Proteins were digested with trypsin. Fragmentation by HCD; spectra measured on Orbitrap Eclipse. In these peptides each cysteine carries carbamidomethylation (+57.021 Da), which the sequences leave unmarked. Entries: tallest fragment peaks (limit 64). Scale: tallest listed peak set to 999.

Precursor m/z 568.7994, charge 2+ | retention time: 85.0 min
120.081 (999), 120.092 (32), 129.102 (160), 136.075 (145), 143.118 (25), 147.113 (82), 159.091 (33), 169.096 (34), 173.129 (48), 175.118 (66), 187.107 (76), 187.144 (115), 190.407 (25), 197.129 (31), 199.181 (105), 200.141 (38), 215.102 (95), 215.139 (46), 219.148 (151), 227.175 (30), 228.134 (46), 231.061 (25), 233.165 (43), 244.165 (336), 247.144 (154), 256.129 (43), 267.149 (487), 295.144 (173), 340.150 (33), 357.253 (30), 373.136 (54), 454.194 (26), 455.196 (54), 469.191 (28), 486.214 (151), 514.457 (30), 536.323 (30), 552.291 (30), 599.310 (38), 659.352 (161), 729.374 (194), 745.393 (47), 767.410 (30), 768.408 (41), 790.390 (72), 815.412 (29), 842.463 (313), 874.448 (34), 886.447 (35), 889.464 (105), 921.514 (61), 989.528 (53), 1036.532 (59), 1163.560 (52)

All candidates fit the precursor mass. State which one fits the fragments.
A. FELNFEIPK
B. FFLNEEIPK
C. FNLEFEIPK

Chosen: B (FFLNEEIPK). Matched b and y ions per candidate: 4 for A, 7 for B and 4 for C.

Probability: 99%
Assignments:
120.081: F immonium
129.102: y1-H2O
147.113: y1
200.141: int. LN-CO
228.134: int. LN
244.165: y2
267.149: a2
295.144: b2
357.253: y3
373.136: int. NEE
729.374: y6
842.463: y7
989.528: y8
Apparently also in the isolation window: VFVMPNGMLK (2+), giving b2 247.144, y6 659.352, y7 790.390, y8 889.464, y9 1036.532